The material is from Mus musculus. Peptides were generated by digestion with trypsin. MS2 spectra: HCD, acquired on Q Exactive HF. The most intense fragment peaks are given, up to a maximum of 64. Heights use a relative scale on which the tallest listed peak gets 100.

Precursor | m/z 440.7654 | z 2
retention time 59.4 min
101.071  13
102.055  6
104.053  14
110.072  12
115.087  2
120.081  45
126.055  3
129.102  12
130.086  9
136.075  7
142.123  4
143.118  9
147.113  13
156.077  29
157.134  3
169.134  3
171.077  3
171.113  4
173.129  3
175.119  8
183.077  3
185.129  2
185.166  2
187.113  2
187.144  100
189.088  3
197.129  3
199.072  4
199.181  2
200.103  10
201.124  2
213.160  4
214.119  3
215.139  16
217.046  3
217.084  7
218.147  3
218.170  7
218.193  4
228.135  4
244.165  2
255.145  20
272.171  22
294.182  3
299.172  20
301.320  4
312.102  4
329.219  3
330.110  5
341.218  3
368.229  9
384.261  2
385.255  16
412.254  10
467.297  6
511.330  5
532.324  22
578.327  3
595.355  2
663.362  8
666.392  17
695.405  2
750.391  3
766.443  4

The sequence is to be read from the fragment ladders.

The precursor m/z of 440.7654 at charge 2+ translates to a neutral mass of 879.516 Da.

The y series goes from the C-terminus, and its starting value is water plus a proton (19.018):
y1 156.077: +137.059 = H
y2 255.145: +99.068 = V
y3 368.229: +113.084 = L/I
y4 467.297: +99.068 = V
y5 595.355: +128.058 = Q
y6 666.392: +71.037 = A
Subtract the last y ion from the whole peptide (MH+): 214.13 = possibly L/I + T (order not shown)

Putting the steps together: (214.13 Da)AQVLVH. This is not a full sequence. L = Leu or Ile.

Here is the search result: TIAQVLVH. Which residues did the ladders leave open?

214.13 = TI (calculated 214.132)
Calculated mass 879.518 Da; observed 879.516 Da.

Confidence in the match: 0.99
Ions assigned: 101.07: imm Q, 110.07: imm H, 156.08: y(1), 187.14: a(2), 197.13: b(2)-H2O, 215.14: b(2), 255.15: y(2), 299.17: int(AQV), 341.22: int(QVL), 368.23: y(3), 412.25: int(IAQV), 467.30: y(4), 578.33: y(5)-NH3, 595.36: y(5), 666.39: y(6)